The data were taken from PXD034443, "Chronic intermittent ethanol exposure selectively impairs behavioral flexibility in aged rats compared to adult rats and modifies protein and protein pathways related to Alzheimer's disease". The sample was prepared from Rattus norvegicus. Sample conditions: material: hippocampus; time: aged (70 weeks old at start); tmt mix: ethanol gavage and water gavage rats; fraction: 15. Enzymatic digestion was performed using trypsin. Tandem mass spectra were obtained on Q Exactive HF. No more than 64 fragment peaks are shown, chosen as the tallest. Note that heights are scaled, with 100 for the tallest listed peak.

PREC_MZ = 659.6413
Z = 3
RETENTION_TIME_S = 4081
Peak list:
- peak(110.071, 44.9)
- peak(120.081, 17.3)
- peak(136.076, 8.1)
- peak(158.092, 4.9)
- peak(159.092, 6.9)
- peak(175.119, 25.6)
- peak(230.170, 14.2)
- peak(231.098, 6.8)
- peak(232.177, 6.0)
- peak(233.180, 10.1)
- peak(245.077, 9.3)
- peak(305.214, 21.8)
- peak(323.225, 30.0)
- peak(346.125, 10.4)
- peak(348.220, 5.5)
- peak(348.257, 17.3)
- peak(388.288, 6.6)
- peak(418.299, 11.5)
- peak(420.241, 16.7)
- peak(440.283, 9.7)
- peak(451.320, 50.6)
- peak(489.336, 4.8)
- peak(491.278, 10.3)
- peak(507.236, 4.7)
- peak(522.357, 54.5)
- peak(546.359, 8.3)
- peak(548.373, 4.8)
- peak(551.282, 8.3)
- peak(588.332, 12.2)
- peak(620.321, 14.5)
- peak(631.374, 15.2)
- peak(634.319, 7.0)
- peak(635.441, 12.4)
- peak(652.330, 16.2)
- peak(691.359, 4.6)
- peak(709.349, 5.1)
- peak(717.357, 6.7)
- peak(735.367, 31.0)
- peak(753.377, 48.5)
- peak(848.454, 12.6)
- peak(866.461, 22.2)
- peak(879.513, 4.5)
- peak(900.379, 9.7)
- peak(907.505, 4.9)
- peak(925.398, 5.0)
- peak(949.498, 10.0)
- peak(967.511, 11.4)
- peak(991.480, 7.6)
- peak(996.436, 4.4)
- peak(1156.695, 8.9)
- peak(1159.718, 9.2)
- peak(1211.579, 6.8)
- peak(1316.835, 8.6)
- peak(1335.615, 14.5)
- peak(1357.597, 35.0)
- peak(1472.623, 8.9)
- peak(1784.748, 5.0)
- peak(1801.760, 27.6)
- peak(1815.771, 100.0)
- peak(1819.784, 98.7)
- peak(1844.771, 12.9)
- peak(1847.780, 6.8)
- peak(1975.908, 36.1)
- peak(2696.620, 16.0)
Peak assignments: {"175.119": "y1", "991.480": "y9", "1357.597": "y13", "1472.623": "y14", "620.321": "b3", "691.359": "b4", "158.092": "y1-NH3", "348.257": "a1", "305.214": "intact tag"}
Peptide call: [+304.2071]-AEDASGEAAAMLNNMR with a sodium ion in place of a proton (+21.982 Da) (unlocalised)
Confidence in the match: possible, 40%
Measured neutral mass: 1975.902 Da